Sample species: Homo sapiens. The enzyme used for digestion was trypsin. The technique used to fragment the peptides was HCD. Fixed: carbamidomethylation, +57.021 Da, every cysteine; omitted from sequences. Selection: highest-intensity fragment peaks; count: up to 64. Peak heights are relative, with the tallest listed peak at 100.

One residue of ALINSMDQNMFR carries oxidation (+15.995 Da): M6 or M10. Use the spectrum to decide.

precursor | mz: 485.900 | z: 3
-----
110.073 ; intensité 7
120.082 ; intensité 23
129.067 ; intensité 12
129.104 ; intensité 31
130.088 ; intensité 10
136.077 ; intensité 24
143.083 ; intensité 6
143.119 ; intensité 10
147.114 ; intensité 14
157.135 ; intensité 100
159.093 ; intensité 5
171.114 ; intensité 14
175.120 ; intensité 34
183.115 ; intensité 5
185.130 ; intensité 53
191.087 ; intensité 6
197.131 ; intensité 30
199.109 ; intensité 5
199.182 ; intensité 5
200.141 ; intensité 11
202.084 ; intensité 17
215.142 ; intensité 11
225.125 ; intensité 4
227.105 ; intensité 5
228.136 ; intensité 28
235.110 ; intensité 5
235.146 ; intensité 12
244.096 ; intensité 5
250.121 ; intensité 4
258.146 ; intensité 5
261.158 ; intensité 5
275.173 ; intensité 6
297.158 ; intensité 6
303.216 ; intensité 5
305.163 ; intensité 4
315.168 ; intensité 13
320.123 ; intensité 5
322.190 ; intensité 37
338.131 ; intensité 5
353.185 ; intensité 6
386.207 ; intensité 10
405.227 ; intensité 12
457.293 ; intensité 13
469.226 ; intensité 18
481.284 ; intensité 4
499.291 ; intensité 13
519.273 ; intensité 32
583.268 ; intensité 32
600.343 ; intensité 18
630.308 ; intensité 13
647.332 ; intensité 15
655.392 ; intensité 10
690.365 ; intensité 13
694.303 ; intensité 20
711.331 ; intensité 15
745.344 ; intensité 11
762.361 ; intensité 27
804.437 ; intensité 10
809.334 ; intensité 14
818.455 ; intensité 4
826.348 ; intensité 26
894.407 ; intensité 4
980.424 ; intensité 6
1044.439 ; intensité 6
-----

The position is M10, as in ALINSMDQNM[Oxidation]FR. Take y3 at 469.226, y4 at 583.268 and y6 at 826.348: this evidence fits M10 and not M6.

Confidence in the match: fairly confident
Peak labels: imm(F) (120.082), a2 (157.135), y1 (175.120), b2 (185.130), internal IN-CO (200.141), internal NS (202.084), internal IN (228.136), internal DQ (244.096), internal INS-H2O (297.158), y2-NH3 (305.163), internal INS (315.168), y2 (322.190), y3-CH4SO (405.227), y3 (469.226), b5-H2O (481.284), b5 (499.291), y4-CH4SO (519.273), y4 (583.268), y5-CH4SO (647.332), y5-NH3 (694.303), y5 (711.331), y6-CH4SO (762.361), y6-NH3 (809.334), y6 (826.348), y8 (1044.439)